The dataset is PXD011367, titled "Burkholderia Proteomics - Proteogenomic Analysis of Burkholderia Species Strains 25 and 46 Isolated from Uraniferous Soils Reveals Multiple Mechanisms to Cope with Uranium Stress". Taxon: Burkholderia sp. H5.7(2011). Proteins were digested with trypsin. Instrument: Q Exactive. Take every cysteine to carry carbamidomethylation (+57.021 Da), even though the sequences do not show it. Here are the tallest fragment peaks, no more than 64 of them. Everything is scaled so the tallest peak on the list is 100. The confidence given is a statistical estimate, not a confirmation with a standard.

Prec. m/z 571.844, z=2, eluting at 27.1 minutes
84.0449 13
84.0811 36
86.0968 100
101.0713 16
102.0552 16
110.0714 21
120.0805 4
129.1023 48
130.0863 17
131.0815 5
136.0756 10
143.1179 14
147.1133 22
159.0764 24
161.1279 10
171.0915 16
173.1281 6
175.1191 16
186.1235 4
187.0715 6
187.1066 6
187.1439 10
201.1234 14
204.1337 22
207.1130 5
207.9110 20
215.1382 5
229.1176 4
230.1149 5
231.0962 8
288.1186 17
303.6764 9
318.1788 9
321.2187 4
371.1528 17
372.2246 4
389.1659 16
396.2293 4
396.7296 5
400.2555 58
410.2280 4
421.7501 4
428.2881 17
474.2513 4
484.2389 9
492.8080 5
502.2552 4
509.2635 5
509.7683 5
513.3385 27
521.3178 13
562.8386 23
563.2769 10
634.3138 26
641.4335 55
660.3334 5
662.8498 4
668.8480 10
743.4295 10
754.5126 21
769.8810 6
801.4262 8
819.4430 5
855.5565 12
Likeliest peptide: no peptide assigned
Precursor neutral mass: 1141.673 Da